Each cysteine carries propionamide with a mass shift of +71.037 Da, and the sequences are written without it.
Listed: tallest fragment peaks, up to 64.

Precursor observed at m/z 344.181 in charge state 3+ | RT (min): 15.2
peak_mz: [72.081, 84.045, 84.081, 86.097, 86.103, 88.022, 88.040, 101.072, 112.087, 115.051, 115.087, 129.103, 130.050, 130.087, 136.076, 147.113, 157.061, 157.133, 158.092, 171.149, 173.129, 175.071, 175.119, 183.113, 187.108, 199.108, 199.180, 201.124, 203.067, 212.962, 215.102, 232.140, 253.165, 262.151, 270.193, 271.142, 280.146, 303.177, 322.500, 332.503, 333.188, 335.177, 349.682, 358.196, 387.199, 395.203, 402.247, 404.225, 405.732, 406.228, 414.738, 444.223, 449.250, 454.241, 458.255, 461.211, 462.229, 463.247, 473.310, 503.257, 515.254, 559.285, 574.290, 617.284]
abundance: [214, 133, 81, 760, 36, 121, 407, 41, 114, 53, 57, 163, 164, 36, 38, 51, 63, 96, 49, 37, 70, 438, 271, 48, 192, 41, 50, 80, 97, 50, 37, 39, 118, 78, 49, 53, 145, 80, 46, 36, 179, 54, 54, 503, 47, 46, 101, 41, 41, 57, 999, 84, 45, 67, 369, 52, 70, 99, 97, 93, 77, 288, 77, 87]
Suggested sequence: DSLRPEASR
Certainty: confident
Lower-ranked matches: none in contention
Share of listed intensity explained: 66%
Cleavages seen: 8 of 8
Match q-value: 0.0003
Neutral mass: 1029.521 Da
Order taken from the database: none
Assigned peaks: 175.119 = y1 | 262.151 = y2 | 333.188 = y3 | 462.229 = y4 | 559.285 = y5 | 280.146 = y5++ | 358.196 = y6++ | 414.738 = y7++ | 458.255 = y8++ | 203.067 = b2 | 158.092 = y1-NH3 | 444.223 = y4-H2O | 271.142 = y5-H2O++ | 405.732 = y7-H2O++ | 406.228 = y7-NH3++ | 449.250 = y8-H2O++ | 454.241 = b4-H2O | 88.040 = a1 | 175.071 = a2 | 173.129 = internal SL-CO | 183.113 = internal SL-H2O | 201.124 = internal SL | 270.193 = internal LR | 84.045 = immonium E-H2O | 86.097 = immonium L/I | 112.087 = immonium R-NH3

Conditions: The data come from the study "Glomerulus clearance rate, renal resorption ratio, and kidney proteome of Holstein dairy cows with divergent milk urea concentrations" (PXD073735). The biological source of the sample is Bos taurus. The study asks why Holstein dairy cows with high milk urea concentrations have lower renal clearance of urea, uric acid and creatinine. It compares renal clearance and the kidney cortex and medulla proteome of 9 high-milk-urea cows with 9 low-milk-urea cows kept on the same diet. Conditions of this sample: strain: German Holstein; material: kidney cortex and medulla; medium: total mixed ration, 15% crude protein. Proteolysis: trypsin. The instrument in this experiment was Q Exactive HF.